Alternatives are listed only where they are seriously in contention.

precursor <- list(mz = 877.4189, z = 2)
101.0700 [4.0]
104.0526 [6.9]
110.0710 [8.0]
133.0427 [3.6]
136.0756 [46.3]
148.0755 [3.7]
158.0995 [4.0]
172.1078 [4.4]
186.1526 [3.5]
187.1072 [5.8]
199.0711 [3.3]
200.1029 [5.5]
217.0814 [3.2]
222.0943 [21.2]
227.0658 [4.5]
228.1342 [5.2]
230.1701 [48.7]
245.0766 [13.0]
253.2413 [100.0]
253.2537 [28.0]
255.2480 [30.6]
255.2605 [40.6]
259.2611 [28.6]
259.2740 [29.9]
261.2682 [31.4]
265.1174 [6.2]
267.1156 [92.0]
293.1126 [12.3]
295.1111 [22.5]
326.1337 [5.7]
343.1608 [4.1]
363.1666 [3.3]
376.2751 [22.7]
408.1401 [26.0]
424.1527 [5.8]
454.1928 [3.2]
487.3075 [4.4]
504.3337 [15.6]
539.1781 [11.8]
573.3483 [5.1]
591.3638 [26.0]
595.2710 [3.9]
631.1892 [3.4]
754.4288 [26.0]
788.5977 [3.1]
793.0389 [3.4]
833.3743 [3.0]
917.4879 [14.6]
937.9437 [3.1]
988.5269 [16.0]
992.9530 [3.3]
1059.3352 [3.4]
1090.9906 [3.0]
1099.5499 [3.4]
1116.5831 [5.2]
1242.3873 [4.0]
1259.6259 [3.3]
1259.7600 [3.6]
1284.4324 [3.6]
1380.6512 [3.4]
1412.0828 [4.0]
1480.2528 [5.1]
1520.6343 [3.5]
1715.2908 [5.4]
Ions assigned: 101.0700 -> immonium Q; 104.0526 -> immonium M; 136.0756 -> immonium Y; 230.1701 -> cleaved tag; 267.1156 -> a2; 295.1111 -> b2; 343.1608 -> DVQ internal; 363.1666 -> QAY internal; 376.2751 -> y1; 408.1401 -> YED internal; 424.1527 -> b3; 487.3075 -> y2-NH3; 504.3337 -> y2; 539.1781 -> b4; 573.3483 -> y3-H2O; 591.3638 -> y3; 754.4288 -> y4; 917.4879 -> y5; 988.5269 -> y6; 1099.5499 -> y7-NH3; 1116.5831 -> y7
Likeliest peptide: MYEDVQAYYSQK(tmt) (prob. 0.99)
Chemical formula: C76[13C]4H117N16[15N]O25S | Theoretical neutral mass: 1752.8232 Da | Precursor mass error: +0.0 ppm | Cleavages seen: 10 of 11 | Observed mass: 1752.823 Da

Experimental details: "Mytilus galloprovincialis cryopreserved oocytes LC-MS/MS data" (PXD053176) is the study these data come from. The sample was obtained from Mytilus galloprovincialis. Sample details: material: oocytes; multiplexed conditions: seawater control, DMSO 1.5 M, ethylene glycol 1.5 M, each cryoprotectant with flash freezing or monitored slow freezing; fraction: 3. Peptides were generated by digestion with trypsin. Measured on LTQ Orbitrap Elite.